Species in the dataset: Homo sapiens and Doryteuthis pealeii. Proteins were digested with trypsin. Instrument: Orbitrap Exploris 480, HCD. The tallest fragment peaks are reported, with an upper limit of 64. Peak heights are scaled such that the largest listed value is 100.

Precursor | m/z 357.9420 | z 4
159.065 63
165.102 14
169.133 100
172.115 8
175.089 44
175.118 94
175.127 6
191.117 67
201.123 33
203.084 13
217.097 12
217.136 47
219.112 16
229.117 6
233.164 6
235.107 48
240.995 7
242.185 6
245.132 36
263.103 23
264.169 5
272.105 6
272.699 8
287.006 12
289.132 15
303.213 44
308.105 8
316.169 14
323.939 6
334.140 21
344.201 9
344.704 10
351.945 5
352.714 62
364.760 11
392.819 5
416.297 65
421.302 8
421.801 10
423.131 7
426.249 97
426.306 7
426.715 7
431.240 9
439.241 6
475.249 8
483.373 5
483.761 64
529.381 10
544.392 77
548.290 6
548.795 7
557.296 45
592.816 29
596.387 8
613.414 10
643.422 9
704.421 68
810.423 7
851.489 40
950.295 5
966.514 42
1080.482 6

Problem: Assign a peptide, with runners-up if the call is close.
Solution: {"LMAFDFC[Carbamidomethyl]KIKR": "99%"}

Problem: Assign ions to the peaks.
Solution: internal MA-28 = 175.089 | y1 = 175.118 | internal AF-28 = 191.117 | internal MA = 203.084 | a2 = 217.136 | internal AF = 219.112 | internal FD-28 = 235.107 | internal KI = 242.185 | b2 = 245.132 | internal FD = 263.103 | y4^2 = 272.699 | internal C[Carbamidomethyl]K = 289.132 | y2 = 303.213 | internal FC[Carbamidomethyl] = 308.105 | b3 = 316.169 | internal AFD = 334.140 | y5-17^2 = 344.201 | y5^2 = 352.714 | y3 = 416.297 | internal DFC[Carbamidomethyl] = 423.131 | y6^2 = 426.249 | y7-17^2 = 475.249 | y7^2 = 483.761 | y4 = 544.392 | y8-18^2 = 548.290 | y8-18^2 13C = 548.795 | y8^2 = 557.296 | y9^2 = 592.816 | y5 = 704.421 | y6 = 851.489 | y7 = 966.514